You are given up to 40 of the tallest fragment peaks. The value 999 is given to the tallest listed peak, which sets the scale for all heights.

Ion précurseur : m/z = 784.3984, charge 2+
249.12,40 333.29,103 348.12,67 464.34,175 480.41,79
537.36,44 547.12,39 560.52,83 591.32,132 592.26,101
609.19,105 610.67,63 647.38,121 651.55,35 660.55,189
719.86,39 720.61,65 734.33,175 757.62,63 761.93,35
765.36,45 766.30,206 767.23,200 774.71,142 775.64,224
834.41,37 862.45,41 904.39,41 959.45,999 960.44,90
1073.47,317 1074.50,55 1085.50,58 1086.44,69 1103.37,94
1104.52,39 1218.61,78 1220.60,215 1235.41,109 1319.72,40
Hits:
- TFVFNPQSSNIGTR: secure, 98%
PTMs: none
Molecular formula: C69H106N20O22
Theoretical neutral mass: 1566.7791 Da
Error: +2.0 ppm
Matched intensity: 71%
Bonds covered: 9 of 13
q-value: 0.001
Residues the ladder does not order: T1-F2, N10-I11, G12-R14
Peak annotations: {"y3 +GTR": 333.29, "y5 +NI": 560.52, "y6 +S": 647.38, "y7 +S": 734.33, "y8 +Q": 862.45, "y9 +P": 959.45, "y9++": 480.41, "y10 +N": 1073.47, "y10++": 537.36, "y11 +F": 1220.60, "y11++": 610.67, "y12 +V": 1319.72, "y12++": 660.55, "b2 +TF": 249.12, "b3 +V": 348.12, "b5 +FN": 609.19, "b7 +PQ": 834.41, "b11": 1235.41, "b5-H2O": 591.32, "b8-NH3": 904.39, "b11-NH3": 1218.61, "precursor-H2O++": 775.64, "y9 13C": 960.44, "y10 13C": 1074.50}

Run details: Organisms in this study: Bathymodiolus thermophilus and Bathymodiolus azoricus. Conditions of this sample: material: gill tissue. Proteolysis was carried out with trypsin. Fragments were measured at unit resolution, so match them within 0.5 m/z.